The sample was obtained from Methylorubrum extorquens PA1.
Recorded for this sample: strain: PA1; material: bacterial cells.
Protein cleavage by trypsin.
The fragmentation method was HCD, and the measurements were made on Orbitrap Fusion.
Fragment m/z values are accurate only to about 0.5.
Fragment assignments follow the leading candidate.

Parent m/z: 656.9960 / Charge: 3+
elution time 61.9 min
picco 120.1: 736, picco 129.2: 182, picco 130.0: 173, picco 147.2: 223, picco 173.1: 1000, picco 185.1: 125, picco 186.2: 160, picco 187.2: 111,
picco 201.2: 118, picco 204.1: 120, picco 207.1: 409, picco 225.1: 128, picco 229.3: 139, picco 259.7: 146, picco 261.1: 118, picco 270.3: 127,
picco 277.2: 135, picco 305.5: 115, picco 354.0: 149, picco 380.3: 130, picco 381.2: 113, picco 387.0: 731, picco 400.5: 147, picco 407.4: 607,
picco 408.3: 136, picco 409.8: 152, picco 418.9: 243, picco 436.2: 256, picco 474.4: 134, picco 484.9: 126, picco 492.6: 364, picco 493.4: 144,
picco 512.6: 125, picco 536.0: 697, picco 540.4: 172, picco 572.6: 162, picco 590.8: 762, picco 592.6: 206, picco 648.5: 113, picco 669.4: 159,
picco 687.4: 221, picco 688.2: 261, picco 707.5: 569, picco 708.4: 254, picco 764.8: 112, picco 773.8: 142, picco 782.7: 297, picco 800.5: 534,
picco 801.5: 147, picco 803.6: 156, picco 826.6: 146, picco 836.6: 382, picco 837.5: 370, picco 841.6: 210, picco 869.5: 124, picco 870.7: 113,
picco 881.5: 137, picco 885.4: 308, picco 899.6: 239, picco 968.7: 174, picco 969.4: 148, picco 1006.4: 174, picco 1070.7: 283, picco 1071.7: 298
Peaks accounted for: y1+ = 147.2 | y3+ = 407.4 | y5+ = 592.6 | y6+ = 707.5 | y7+ = 836.6 | y7++ = 418.9 | y8++ = 492.6 | y9+ = 1070.7 | y9++ = 536.0 | y14++ = 841.6 | y15++ = 885.4 | b2+ = 201.2 | b5+ = 540.4 | b6+ = 687.4 | b7+ = 800.5 | b8+ = 899.6 | y1-H2O+ = 129.2 | b3-H2O+ = 270.3 | b9-H2O++ = 484.9 | a2+ = 173.1 | immonium F = 120.1 | y3+ 13C = 408.3 | y6+ 13C = 708.4 | b7+ 13C = 801.5
Rank 1: SISHDFLVSFEDGKPYK
Confidence: firm, 99%
Modified residues: none
Molecular formula: C91H133N21O28
Calculated monoisotopic mass: 1967.9629 Da
Mass error: +1.7 ppm
Matched intensity: 51%
Backbone bonds with an ion: 12 of 16
Source protein: MucR family transcriptional regulator (BK022_13620, A0A1S1P548)
Location: 72-88
Order taken from the database: S1-I2, H4-D5, G13-K14, P15-Y16